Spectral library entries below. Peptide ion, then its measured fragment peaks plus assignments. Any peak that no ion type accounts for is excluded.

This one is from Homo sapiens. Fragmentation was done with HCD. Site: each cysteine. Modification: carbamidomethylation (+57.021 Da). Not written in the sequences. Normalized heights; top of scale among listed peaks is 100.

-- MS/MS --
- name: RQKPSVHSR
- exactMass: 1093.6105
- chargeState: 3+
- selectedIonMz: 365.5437
> Mz=110.072 intensity=37 id=imm(H)
> Mz=112.087 intensity=14 id=imm(R-NH3)
> Mz=157.097 intensity=4 id=internal PS-CO
> Mz=157.108 intensity=14 id=y1-H2O
> Mz=158.092 intensity=4 id=y1-NH3
> Mz=175.119 intensity=28 id=y1
> Mz=185.092 intensity=6 id=internal PS
> Mz=191.104 intensity=6 id=y3-H2O²⁺
> Mz=198.621 intensity=9 id=b3-NH3²⁺
> Mz=200.109 intensity=41 id=y3²⁺
> Mz=225.097 intensity=5 id=internal HS
> Mz=237.134 intensity=4 id=internal VH
> Mz=249.641 intensity=7 id=y4²⁺
> Mz=255.660 intensity=12 id=b4²⁺
> Mz=257.173 intensity=5 id=a2
> Mz=262.151 intensity=39 id=y2
> Mz=268.141 intensity=13 id=b2-NH3
> Mz=285.166 intensity=17 id=b2
> Mz=290.173 intensity=5 id=b5-H2O²⁺
> Mz=299.178 intensity=4 id=b5²⁺
> Mz=339.706 intensity=4 id=b6-H2O²⁺
> Mz=341.685 intensity=24 id=y6²⁺
> Mz=359.540 intensity=45 id=parent-H2O³⁺
> Mz=381.198 intensity=6 id=y3-H2O
> Mz=382.180 intensity=7 id=y3-NH3
> Mz=396.235 intensity=12 id=b3-NH3
> Mz=399.210 intensity=100 id=y3
> Mz=408.732 intensity=4 id=b7-NH3²⁺
> Mz=413.262 intensity=48 id=b3
> Mz=417.241 intensity=13 id=b7²⁺
> Mz=461.253 intensity=5 id=y8-NH3²⁺
> Mz=469.762 intensity=6 id=y8²⁺
> Mz=498.279 intensity=33 id=y4
> Mz=567.298 intensity=14 id=y5-H2O
> Mz=579.337 intensity=11 id=b5-H2O
> Mz=585.310 intensity=49 id=y5
> Mz=597.351 intensity=5 id=b5
> Mz=664.351 intensity=4 id=y6-H2O
> Mz=668.419 intensity=14 id=a6
> Mz=682.364 intensity=29 id=y6
> Mz=696.415 intensity=7 id=b6
Probability correct: 0.99

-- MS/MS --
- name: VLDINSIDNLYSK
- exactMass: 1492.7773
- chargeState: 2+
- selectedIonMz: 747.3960
> Mz=129.102 intensity=9 id=y1-H2O
> Mz=130.086 intensity=7 id=y1-NH3
> Mz=136.076 intensity=19 id=imm(Y)
> Mz=185.165 intensity=81 id=a2
> Mz=201.124 intensity=48 id=internal SI
> Mz=213.160 intensity=63 id=b2
> Mz=216.136 intensity=8 id=y2-H2O
> Mz=229.119 intensity=9 id=internal LD
> Mz=234.145 intensity=20 id=y2
> Mz=328.189 intensity=100 id=b3
> Mz=343.165 intensity=10 id=internal DIN
> Mz=397.210 intensity=22 id=y3
> Mz=624.340 intensity=12 id=y5
> Mz=739.368 intensity=12 id=y6
> Mz=939.470 intensity=15 id=y8
> Mz=1053.519 intensity=52 id=y9
> Mz=1166.591 intensity=13 id=y10
> Mz=1281.647 intensity=15 id=y11
Probability correct: 0.99

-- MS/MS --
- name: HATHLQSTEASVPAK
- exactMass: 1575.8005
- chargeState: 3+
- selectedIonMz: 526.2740
> Mz=110.072 intensity=21 id=imm(H)
> Mz=129.102 intensity=16 id=y1-H2O
> Mz=130.086 intensity=14 id=y1-NH3
> Mz=141.102 intensity=8 id=internal PA-CO
> Mz=147.113 intensity=22 id=y1
> Mz=169.097 intensity=10 id=internal PA
> Mz=181.109 intensity=4 id=a2
> Mz=187.108 intensity=4 id=internal SV
> Mz=200.139 intensity=5 id=y2-H2O
> Mz=209.104 intensity=17 id=b2
> Mz=218.150 intensity=13 id=y2
> Mz=224.109 intensity=8 id=b4²⁺
> Mz=231.098 intensity=3 id=internal TE
> Mz=239.114 intensity=5 id=internal TH
> Mz=242.150 intensity=5 id=y5-H2O²⁺
> Mz=280.651 intensity=6 id=b5²⁺
> Mz=292.141 intensity=3 id=b3-H2O
> Mz=297.193 intensity=8 id=y3-H2O
> Mz=302.135 intensity=3 id=internal TEA
> Mz=310.150 intensity=11 id=b3
> Mz=315.203 intensity=100 id=y3
> Mz=344.680 intensity=25 id=b6²⁺
> Mz=352.197 intensity=4 id=internal THL
> Mz=379.189 intensity=5 id=b7-H2O²⁺
> Mz=388.195 intensity=4 id=b7²⁺
> Mz=414.273 intensity=4 id=y4
> Mz=419.215 intensity=5 id=a4
> Mz=423.234 intensity=3 id=internal ATHL
> Mz=429.201 intensity=11 id=b4-H2O
> Mz=429.716 intensity=4 id=b8-H2O²⁺
> Mz=447.210 intensity=35 id=b4
> Mz=494.235 intensity=6 id=b9-H2O²⁺
> Mz=501.304 intensity=7 id=y5
> Mz=503.242 intensity=8 id=b9²⁺
> Mz=532.300 intensity=9 id=a5
> Mz=538.758 intensity=5 id=b10²⁺
> Mz=542.285 intensity=7 id=b5-H2O
> Mz=560.295 intensity=18 id=b5
> Mz=572.341 intensity=11 id=y6
> Mz=573.271 intensity=14 id=b11-H2O²⁺
> Mz=582.279 intensity=3 id=b11²⁺
> Mz=688.352 intensity=10 id=b6
> Mz=701.382 intensity=8 id=y7
> Mz=757.375 intensity=3 id=b7-H2O
> Mz=802.434 intensity=5 id=y8
> Mz=889.462 intensity=13 id=y9
> Mz=1000.501 intensity=3 id=y10-NH3
Probability correct: 0.99

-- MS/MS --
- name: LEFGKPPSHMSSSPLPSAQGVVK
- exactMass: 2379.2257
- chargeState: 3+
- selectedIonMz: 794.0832
> Mz=110.071 intensity=8 id=imm(H)
> Mz=120.081 intensity=14 id=imm(F)
> Mz=129.102 intensity=57 id=y1-H2O
> Mz=130.086 intensity=5 id=y1-NH3
> Mz=147.113 intensity=13 id=y1
> Mz=183.149 intensity=12 id=internal PL-CO
> Mz=185.093 intensity=4 id=internal PS
> Mz=186.124 intensity=25 id=internal GK
> Mz=211.144 intensity=9 id=internal PL
> Mz=215.139 intensity=60 id=a2
> Mz=243.134 intensity=89 id=b2
> Mz=246.181 intensity=11 id=y2
> Mz=333.191 intensity=34 id=internal FGK
> Mz=384.188 intensity=7 id=internal PSAQ
> Mz=390.203 intensity=12 id=b3
> Mz=393.229 intensity=29 id=y8²⁺
> Mz=402.270 intensity=8 id=y4
> Mz=447.224 intensity=9 id=b4
> Mz=497.260 intensity=14 id=b9²⁺
> Mz=540.276 intensity=9 id=internal PSAQGV
> Mz=550.244 intensity=8 id=internal PPSHM
> Mz=562.781 intensity=9 id=b10²⁺
> Mz=575.319 intensity=9 id=b5
> Mz=597.290 intensity=4 id=b11-H2O²⁺
> Mz=640.805 intensity=9 id=b12-H2O²⁺
> Mz=684.323 intensity=15 id=b13-H2O²⁺
> Mz=688.397 intensity=6 id=y7
> Mz=693.332 intensity=20 id=b13²⁺
> Mz=713.373 intensity=11 id=y21³⁺
> Mz=732.852 intensity=8 id=b14-H2O²⁺
> Mz=785.453 intensity=100 id=y8
> Mz=798.400 intensity=12 id=b15²⁺
> Mz=898.541 intensity=7 id=y9
> Mz=903.465 intensity=100 id=y18²⁺
> Mz=995.591 intensity=53 id=y10
> Mz=996.015 intensity=15 id=y20²⁺
> Mz=1069.551 intensity=28 id=y21²⁺
> Mz=1169.643 intensity=14 id=y12
> Mz=1256.683 intensity=22 id=y13
Probability correct: 0.99